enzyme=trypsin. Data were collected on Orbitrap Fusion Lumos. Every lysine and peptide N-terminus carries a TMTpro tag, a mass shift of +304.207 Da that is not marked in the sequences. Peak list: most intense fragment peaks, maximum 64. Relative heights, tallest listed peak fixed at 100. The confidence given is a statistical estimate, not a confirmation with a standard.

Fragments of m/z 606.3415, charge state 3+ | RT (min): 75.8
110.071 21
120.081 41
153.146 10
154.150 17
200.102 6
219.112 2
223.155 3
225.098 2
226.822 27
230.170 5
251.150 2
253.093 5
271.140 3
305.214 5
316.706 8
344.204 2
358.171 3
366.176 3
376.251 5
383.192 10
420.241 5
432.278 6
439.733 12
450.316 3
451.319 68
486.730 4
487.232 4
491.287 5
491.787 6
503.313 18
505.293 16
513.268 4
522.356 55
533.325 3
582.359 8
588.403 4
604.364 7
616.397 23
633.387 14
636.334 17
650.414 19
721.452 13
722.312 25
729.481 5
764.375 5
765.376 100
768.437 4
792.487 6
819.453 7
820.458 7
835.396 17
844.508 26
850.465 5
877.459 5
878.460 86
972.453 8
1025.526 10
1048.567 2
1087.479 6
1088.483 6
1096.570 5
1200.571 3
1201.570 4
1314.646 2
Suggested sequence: AEMELFAAQAK
How sure: confident
Modified residues: only the fixed ones
Mass error: -1.3 ppm
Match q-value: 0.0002
Observed mass: 1816.003 Da
Order taken from the database: none
Peaks accounted for: imm. F (120.08) | AQ internal (200.10) | FA internal (219.11) | AAQ internal (271.14) | whole tag (305.21) | b1 (376.25) | y1 (451.32) | b2 (505.29) | y2 (522.36) | y3-NH3 (633.39) | b3 (636.33) | y3 (650.41) | y4 (721.45) | b4 (765.38) | y5 (792.49) | a5 (850.47) | b5 (878.46) | b6 (1025.53) | b7 (1096.57)